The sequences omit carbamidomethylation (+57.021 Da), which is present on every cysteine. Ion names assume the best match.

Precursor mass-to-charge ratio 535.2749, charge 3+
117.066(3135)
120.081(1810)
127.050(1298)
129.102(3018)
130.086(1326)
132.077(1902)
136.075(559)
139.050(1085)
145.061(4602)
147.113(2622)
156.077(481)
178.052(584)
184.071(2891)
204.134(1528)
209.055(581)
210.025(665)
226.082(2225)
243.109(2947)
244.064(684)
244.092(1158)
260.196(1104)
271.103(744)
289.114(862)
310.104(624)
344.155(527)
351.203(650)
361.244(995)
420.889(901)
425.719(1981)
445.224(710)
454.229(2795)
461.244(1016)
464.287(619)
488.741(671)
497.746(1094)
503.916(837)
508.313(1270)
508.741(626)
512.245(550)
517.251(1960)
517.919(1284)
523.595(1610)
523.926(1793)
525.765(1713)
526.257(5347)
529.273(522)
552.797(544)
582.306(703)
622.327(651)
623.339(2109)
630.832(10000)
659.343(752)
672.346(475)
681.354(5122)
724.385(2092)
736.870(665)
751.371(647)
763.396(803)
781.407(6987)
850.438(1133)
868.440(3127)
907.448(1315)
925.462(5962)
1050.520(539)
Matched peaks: 147.113 -> y1 +K, 204.134 -> y2 +G, 351.203 -> y3 +F, 464.287 -> y4 +L, 461.244 -> y8²⁺, 1050.520 -> y9 +E, 525.765 -> y9²⁺, 582.306 -> y10²⁺ +I, 630.832 -> y11²⁺ +P, 420.889 -> y11³⁺, 681.354 -> y12²⁺ +T, 243.109 -> b2 +NQ, 344.155 -> b3 +T, 129.102 -> y1-H2O, 130.086 -> y1-NH3, 517.251 -> y9-NH3²⁺, 672.346 -> y12-H2O²⁺, 736.870 -> y13-NH3²⁺, 226.082 -> b2-NH3, 529.273 -> parent-H2O³⁺, 120.081 -> F immonium
Leading candidate: NQTPIEERGDLFGK
Match probability: 99%
Other contenders: none
Molecular formula: C69H110N20O24; Precursor mass error: +1.7 ppm; Protein's organism: Homo sapiens; Residues whose order the peaks leave open: N1-Q2, E7-D10

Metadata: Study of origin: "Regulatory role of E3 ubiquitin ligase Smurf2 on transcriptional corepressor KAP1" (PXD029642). Source organism: Homo sapiens. Recorded for this sample: strain: HEK293T; material: cells; genotype: FLAG-KAP1 overexpression. Cleaved with trypsin. Fragment spectra were generated by HCD and measured on Q Exactive.